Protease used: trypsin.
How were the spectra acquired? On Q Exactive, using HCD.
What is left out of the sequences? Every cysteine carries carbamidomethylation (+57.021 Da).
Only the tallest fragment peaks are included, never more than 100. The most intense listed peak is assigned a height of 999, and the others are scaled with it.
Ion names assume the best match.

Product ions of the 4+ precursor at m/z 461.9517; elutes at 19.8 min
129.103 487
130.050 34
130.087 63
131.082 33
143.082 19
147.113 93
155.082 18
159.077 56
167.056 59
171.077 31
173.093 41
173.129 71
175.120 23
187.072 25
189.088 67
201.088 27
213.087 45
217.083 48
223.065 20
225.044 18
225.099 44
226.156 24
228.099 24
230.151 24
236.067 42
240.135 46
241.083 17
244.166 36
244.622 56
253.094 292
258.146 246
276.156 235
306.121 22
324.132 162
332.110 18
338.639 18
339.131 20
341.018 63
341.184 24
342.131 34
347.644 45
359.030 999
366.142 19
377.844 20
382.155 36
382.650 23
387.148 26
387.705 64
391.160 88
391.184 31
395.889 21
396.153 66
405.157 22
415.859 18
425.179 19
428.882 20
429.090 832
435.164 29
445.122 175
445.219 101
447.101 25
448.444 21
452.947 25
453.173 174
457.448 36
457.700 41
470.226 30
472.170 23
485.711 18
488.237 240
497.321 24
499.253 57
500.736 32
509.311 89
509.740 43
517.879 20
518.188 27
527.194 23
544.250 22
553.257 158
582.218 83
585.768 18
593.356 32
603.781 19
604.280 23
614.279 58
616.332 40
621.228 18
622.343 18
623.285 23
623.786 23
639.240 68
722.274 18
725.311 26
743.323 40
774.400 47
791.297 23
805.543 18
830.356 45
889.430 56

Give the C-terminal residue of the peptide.
That is lysine (K).

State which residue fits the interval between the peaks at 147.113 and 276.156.
The difference is 129.043, which corresponds to glutamate (E), residue mass 129.043.

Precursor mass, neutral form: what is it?
It is 1843.778 Da, since (m/z − 1.00728) × 4 gives that value.

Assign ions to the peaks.
147.113: y1 +K
276.156: y2 +E
391.184: y3 +D
488.237: y4 +P
244.622: y4(2+)
616.332: y5 +K
774.400: y7 +GT
387.705: y7(2+)
889.430: y8 +D
445.219: y8(2+)
509.740: y9(2+) +E
553.257: y10(2+) +S
603.781: y11(2+) +T
253.094: b2 +DH
324.132: b3 +A
453.173: b4 +E
582.218: b5 +E
639.240: b6 +G
129.103: y1-H2O
130.087: y1-NH3
258.146: y2-H2O
470.226: y4-H2O
500.736: y9-H2O(2+)
544.250: y10-H2O(2+)
623.285: y12-H2O(2+)
306.121: b3-H2O
435.164: b4-H2O
621.228: b6-H2O
722.274: b7-H2O
405.157: b8-H2O(2+)
527.194: b10-H2O(2+)
225.099: a2
425.179: a4
457.448: p-H2O(4+)
457.700: p-NH3(4+)
332.110: int(SED)
341.184: int(KPD)
342.131: int(PDE)
604.280: y11(2+) isotope
623.786: y12-H2O(2+) isotope

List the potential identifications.
DHAEEGTSEDGTKPDEK, very high

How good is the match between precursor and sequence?
Against the calculated m/z of 461.9500, the error is +3.7 ppm.